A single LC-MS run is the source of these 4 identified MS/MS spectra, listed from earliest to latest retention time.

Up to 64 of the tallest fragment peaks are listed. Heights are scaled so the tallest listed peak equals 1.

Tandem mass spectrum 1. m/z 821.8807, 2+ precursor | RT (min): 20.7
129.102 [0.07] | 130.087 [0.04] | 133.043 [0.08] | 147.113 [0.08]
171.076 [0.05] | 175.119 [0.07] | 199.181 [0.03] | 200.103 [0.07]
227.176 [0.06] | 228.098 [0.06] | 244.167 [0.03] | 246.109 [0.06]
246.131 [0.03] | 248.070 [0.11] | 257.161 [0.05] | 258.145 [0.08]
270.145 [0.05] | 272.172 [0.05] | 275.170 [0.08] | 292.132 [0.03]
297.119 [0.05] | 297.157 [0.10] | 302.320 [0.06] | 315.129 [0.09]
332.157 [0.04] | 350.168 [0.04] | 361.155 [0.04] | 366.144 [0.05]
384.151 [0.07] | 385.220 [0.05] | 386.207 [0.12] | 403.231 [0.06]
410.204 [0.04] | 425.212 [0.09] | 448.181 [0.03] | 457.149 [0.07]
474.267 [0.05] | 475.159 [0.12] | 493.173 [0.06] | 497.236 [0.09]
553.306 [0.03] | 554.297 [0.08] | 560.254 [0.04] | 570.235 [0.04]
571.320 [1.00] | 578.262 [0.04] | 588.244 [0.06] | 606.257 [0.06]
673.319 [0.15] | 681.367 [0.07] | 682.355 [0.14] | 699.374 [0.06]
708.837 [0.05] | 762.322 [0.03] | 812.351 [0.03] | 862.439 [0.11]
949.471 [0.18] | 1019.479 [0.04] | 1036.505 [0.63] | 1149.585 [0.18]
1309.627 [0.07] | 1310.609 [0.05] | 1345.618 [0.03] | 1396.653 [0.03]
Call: SGTSC[Carbamidomethyl]ISSYQPAQQK selected as M+1
Estimated probability: 0.99
Competing matches: none
Annotated peaks:
129.102 [0.07] (y1-H2O) | 130.087 [0.04] (y1-NH3) | 133.043 [0.08] (imm C(cam)) | 147.113 [0.08] (y1)
171.076 [0.05] (unassigned) | 175.119 [0.07] (unassigned) | 199.181 [0.03] (unassigned) | 200.103 [0.07] (int(AQ))
227.176 [0.06] (unassigned) | 228.098 [0.06] (b3-H2O) | 244.167 [0.03] (unassigned) | 246.109 [0.06] (b3)
246.131 [0.03] (unassigned) | 248.070 [0.11] (int(SC[Carbamidomethyl])) | 257.161 [0.05] (y2-H2O) | 258.145 [0.08] (y2-NH3)
270.145 [0.05] (unassigned) | 272.172 [0.05] (unassigned) | 275.170 [0.08] (y2) | 292.132 [0.03] (int(YQ))
297.119 [0.05] (unassigned) | 297.157 [0.10] (int(QPA)) | 302.320 [0.06] (unassigned) | 315.129 [0.09] (b4-H2O)
332.157 [0.04] (unassigned) | 350.168 [0.04] (unassigned) | 361.155 [0.04] (int(SC[Carbamidomethyl]I)) | 366.144 [0.05] (unassigned)
384.151 [0.07] (unassigned) | 385.220 [0.05] (y3-H2O) | 386.207 [0.12] (y3-NH3) | 403.231 [0.06] (y3)
410.204 [0.04] (unassigned) | 425.212 [0.09] (int(QPAQ)) | 448.181 [0.03] (unassigned) | 457.149 [0.07] (unassigned)
474.267 [0.05] (y4) | 475.159 [0.12] (b5-H2O) | 493.173 [0.06] (b5) | 497.236 [0.09] (unassigned)
553.306 [0.03] (unassigned) | 554.297 [0.08] (y5-NH3) | 560.254 [0.04] (unassigned) | 570.235 [0.04] (unassigned)
571.320 [1.00] (y5) | 578.262 [0.04] (a6) | 588.244 [0.06] (b6-H2O) | 606.257 [0.06] (b6)
673.319 [0.15] (unassigned) | 681.367 [0.07] (unassigned) | 682.355 [0.14] (y6-NH3) | 699.374 [0.06] (y6)
708.837 [0.05] (unassigned) | 762.322 [0.03] (b8-H2O) | 812.351 [0.03] (unassigned) | 862.439 [0.11] (y7)
949.471 [0.18] (y8) | 1019.479 [0.04] (y9-NH3) | 1036.505 [0.63] (y9) | 1149.585 [0.18] (y10)
1309.627 [0.07] (y11) | 1310.609 [0.05] (unassigned) | 1345.618 [0.03] (unassigned) | 1396.653 [0.03] (y12)

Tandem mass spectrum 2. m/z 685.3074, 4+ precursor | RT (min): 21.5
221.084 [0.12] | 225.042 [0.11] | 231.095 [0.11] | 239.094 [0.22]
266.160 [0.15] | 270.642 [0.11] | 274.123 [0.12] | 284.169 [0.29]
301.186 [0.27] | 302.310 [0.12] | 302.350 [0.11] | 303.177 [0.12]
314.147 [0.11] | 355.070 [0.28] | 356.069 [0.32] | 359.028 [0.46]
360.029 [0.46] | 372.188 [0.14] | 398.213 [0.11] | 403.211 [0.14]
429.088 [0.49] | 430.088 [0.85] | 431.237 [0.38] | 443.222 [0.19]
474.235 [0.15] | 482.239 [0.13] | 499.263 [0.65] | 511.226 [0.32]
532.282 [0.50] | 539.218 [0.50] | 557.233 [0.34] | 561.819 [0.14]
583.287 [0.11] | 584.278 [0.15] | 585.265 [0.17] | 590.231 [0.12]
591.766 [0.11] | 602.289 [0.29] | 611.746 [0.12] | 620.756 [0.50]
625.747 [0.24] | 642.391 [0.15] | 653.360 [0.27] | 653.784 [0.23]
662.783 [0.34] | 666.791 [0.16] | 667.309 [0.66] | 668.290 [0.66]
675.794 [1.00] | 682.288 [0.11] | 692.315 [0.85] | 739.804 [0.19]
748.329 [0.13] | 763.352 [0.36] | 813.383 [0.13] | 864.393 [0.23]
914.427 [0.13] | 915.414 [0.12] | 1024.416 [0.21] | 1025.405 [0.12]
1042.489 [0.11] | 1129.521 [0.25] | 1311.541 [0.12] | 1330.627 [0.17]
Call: AKGDAPLC[Carbamidomethyl]TAGANAQEGTC[Carbamidomethyl]TAC[Carbamidomethyl]TGAQR selected as M+1
Estimated probability: 0.95
Competing matches: none
Annotated peaks:
221.084 [0.12] (unassigned) | 225.042 [0.11] (unassigned) | 231.095 [0.11] (unassigned) | 239.094 [0.22] (unassigned)
266.160 [0.15] (unassigned) | 270.642 [0.11] (b6²⁺) | 274.123 [0.12] (unassigned) | 284.169 [0.29] (unassigned)
301.186 [0.27] (unassigned) | 302.310 [0.12] (unassigned) | 302.350 [0.11] (unassigned) | 303.177 [0.12] (y2)
314.147 [0.11] (int(NAQ)) | 355.070 [0.28] (unassigned) | 356.069 [0.32] (unassigned) | 359.028 [0.46] (unassigned)
360.029 [0.46] (unassigned) | 372.188 [0.14] (b4) | 398.213 [0.11] (unassigned) | 403.211 [0.14] (unassigned)
429.088 [0.49] (unassigned) | 430.088 [0.85] (unassigned) | 431.237 [0.38] (y4) | 443.222 [0.19] (b5)
474.235 [0.15] (unassigned) | 482.239 [0.13] (unassigned) | 499.263 [0.65] (unassigned) | 511.226 [0.32] (unassigned)
532.282 [0.50] (y5) | 539.218 [0.50] (unassigned) | 557.233 [0.34] (unassigned) | 561.819 [0.14] (unassigned)
583.287 [0.11] (unassigned) | 584.278 [0.15] (unassigned) | 585.265 [0.17] (unassigned) | 590.231 [0.12] (unassigned)
591.766 [0.11] (unassigned) | 602.289 [0.29] (unassigned) | 611.746 [0.12] (unassigned) | 620.756 [0.50] (unassigned)
625.747 [0.24] (unassigned) | 642.391 [0.15] (unassigned) | 653.360 [0.27] (b7) | 653.784 [0.23] (unassigned)
662.783 [0.34] (unassigned) | 666.791 [0.16] (unassigned) | 667.309 [0.66] (unassigned) | 668.290 [0.66] (unassigned)
675.794 [1.00] (unassigned) | 682.288 [0.11] (unassigned) | 692.315 [0.85] (y6) | 739.804 [0.19] (unassigned)
748.329 [0.13] (unassigned) | 763.352 [0.36] (y7) | 813.383 [0.13] (b8) | 864.393 [0.23] (y8)
914.427 [0.13] (b9) | 915.414 [0.12] (unassigned) | 1024.416 [0.21] (y9) | 1025.405 [0.12] (unassigned)
1042.489 [0.11] (b11) | 1129.521 [0.25] (unassigned) | 1311.541 [0.12] (y12) | 1330.627 [0.17] (unassigned)

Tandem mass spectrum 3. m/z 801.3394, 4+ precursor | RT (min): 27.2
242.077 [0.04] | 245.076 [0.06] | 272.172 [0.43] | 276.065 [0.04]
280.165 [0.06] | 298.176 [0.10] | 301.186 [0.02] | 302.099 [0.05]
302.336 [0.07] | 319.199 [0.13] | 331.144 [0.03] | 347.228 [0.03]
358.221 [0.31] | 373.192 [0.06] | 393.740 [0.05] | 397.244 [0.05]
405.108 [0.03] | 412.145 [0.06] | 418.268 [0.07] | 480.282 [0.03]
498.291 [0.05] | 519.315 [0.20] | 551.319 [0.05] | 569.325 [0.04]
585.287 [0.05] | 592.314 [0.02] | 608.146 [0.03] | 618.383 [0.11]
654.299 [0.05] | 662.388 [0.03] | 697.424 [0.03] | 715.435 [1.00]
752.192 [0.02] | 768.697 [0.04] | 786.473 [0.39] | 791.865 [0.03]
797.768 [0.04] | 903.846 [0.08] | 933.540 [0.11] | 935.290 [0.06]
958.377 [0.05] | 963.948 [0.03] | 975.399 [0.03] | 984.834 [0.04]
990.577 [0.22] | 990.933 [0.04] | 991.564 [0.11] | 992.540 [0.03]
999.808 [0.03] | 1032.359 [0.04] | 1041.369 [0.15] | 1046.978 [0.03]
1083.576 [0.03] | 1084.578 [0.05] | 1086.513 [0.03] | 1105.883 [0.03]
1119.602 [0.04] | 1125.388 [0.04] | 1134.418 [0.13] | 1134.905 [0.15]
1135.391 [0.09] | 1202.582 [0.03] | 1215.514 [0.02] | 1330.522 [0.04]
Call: IVC[Carbamidomethyl]SGHGSC[Carbamidomethyl]KEDGSGC[Carbamidomethyl]DC[Carbamidomethyl]DEGFAPVTVTAK selected as M+2
Estimated probability: 0.90
Competing matches: none
Annotated peaks:
242.077 [0.04] (unassigned) | 245.076 [0.06] (int(ED)) | 272.172 [0.43] (unassigned) | 276.065 [0.04] (int(C[Carbamidomethyl]D))
280.165 [0.06] (int(PVT-H2O)) | 298.176 [0.10] (int(PVT)) | 301.186 [0.02] (y3-H2O) | 302.099 [0.05] (int(EDG))
302.336 [0.07] (unassigned) | 319.199 [0.13] (y3) | 331.144 [0.03] (unassigned) | 347.228 [0.03] (unassigned)
358.221 [0.31] (y7²⁺) | 373.192 [0.06] (b3) | 393.740 [0.05] (y8²⁺) | 397.244 [0.05] (int(PVTV))
405.108 [0.03] (int(C[Carbamidomethyl]DE)) | 412.145 [0.06] (unassigned) | 418.268 [0.07] (y4) | 480.282 [0.03] (unassigned)
498.291 [0.05] (int(PVTVT)) | 519.315 [0.20] (y5) | 551.319 [0.05] (unassigned) | 569.325 [0.04] (int(PVTVTA))
585.287 [0.05] (unassigned) | 592.314 [0.02] (unassigned) | 608.146 [0.03] (unassigned) | 618.383 [0.11] (y6)
654.299 [0.05] (b6) | 662.388 [0.03] (unassigned) | 697.424 [0.03] (y7-H2O) | 715.435 [1.00] (y7)
752.192 [0.02] (unassigned) | 768.697 [0.04] (unassigned) | 786.473 [0.39] (y8) | 791.865 [0.03] (unassigned)
797.768 [0.04] (unassigned) | 903.846 [0.08] (b17²⁺) | 933.540 [0.11] (y9) | 935.290 [0.06] (unassigned)
958.377 [0.05] (b9) | 963.948 [0.03] (unassigned) | 975.399 [0.03] (unassigned) | 984.834 [0.04] (unassigned)
990.577 [0.22] (y10) | 990.933 [0.04] (unassigned) | 991.564 [0.11] (unassigned) | 992.540 [0.03] (unassigned)
999.808 [0.03] (unassigned) | 1032.359 [0.04] (b19-H2O²⁺) | 1041.369 [0.15] (b19²⁺) | 1046.978 [0.03] (unassigned)
1083.576 [0.03] (unassigned) | 1084.578 [0.05] (unassigned) | 1086.513 [0.03] (unassigned) | 1105.883 [0.03] (b20²⁺)
1119.602 [0.04] (y11) | 1125.388 [0.04] (b21-H2O²⁺) | 1134.418 [0.13] (b21²⁺) | 1134.905 [0.15] (unassigned)
1135.391 [0.09] (unassigned) | 1202.582 [0.03] (unassigned) | 1215.514 [0.02] (b11) | 1330.522 [0.04] (unassigned)

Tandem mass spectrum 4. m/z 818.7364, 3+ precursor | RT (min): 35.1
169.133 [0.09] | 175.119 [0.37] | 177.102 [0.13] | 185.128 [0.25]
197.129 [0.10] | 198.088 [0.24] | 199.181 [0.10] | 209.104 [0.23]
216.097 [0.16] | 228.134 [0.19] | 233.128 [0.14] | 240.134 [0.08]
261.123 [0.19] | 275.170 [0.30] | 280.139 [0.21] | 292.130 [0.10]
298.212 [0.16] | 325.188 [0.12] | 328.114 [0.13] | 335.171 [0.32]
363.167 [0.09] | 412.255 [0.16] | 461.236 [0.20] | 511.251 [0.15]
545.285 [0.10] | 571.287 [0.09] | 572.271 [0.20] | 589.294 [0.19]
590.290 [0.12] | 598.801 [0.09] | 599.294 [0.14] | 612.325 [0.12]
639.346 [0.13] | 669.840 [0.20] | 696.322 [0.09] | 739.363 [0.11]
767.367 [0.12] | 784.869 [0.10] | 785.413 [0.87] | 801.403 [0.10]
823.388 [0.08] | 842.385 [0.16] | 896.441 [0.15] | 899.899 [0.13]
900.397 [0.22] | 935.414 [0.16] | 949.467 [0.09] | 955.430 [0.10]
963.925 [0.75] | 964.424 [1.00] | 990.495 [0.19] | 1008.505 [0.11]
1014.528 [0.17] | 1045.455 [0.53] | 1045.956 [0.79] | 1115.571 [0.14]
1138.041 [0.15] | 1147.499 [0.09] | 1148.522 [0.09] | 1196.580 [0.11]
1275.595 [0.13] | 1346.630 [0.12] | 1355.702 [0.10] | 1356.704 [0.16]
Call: ALINPDDPATVAC[Carbamidomethyl]TTQPVQGEKQ selected as M+1
Estimated probability: 0.99
Competing matches: none
Annotated peaks:
169.133 [0.09] (unassigned) | 175.119 [0.37] (unassigned) | 177.102 [0.13] (unassigned) | 185.128 [0.25] (b2)
197.129 [0.10] (unassigned) | 198.088 [0.24] (unassigned) | 199.181 [0.10] (unassigned) | 209.104 [0.23] (unassigned)
216.097 [0.16] (unassigned) | 228.134 [0.19] (unassigned) | 233.128 [0.14] (unassigned) | 240.134 [0.08] (unassigned)
261.123 [0.19] (unassigned) | 275.170 [0.30] (y2) | 280.139 [0.21] (unassigned) | 292.130 [0.10] (unassigned)
298.212 [0.16] (b3) | 325.188 [0.12] (int(INP)) | 328.114 [0.13] (int(PDD)) | 335.171 [0.32] (unassigned)
363.167 [0.09] (unassigned) | 412.255 [0.16] (b4) | 461.236 [0.20] (y4) | 511.251 [0.15] (int(PVQGE))
545.285 [0.10] (unassigned) | 571.287 [0.09] (y5-H2O) | 572.271 [0.20] (y5-NH3) | 589.294 [0.19] (y5)
590.290 [0.12] (unassigned) | 598.801 [0.09] (unassigned) | 599.294 [0.14] (unassigned) | 612.325 [0.12] (unassigned)
639.346 [0.13] (int(PVQGEK)) | 669.840 [0.20] (unassigned) | 696.322 [0.09] (unassigned) | 739.363 [0.11] (b7)
767.367 [0.12] (unassigned) | 784.869 [0.10] (unassigned) | 785.413 [0.87] (y7) | 801.403 [0.10] (unassigned)
823.388 [0.08] (unassigned) | 842.385 [0.16] (unassigned) | 896.441 [0.15] (y8-NH3) | 899.899 [0.13] (unassigned)
900.397 [0.22] (unassigned) | 935.414 [0.16] (unassigned) | 949.467 [0.09] (unassigned) | 955.430 [0.10] (unassigned)
963.925 [0.75] (unassigned) | 964.424 [1.00] (unassigned) | 990.495 [0.19] (b10-H2O) | 1008.505 [0.11] (b10)
1014.528 [0.17] (y9) | 1045.455 [0.53] (unassigned) | 1045.956 [0.79] (unassigned) | 1115.571 [0.14] (y10)
1138.041 [0.15] (unassigned) | 1147.499 [0.09] (unassigned) | 1148.522 [0.09] (unassigned) | 1196.580 [0.11] (unassigned)
1275.595 [0.13] (y11) | 1346.630 [0.12] (y12) | 1355.702 [0.10] (unassigned) | 1356.704 [0.16] (unassigned)

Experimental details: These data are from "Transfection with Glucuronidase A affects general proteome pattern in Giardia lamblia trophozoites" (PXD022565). Sampled organism(s): Giardia duodenalis assemblage B. Sample conditions: strain: WBC6; material: trophozoites; genotype: wild type (untransfected); medium: modified TYI-S-33. Proteins were digested with trypsin. Instrument: Q Exactive HF; fragmentation: HCD.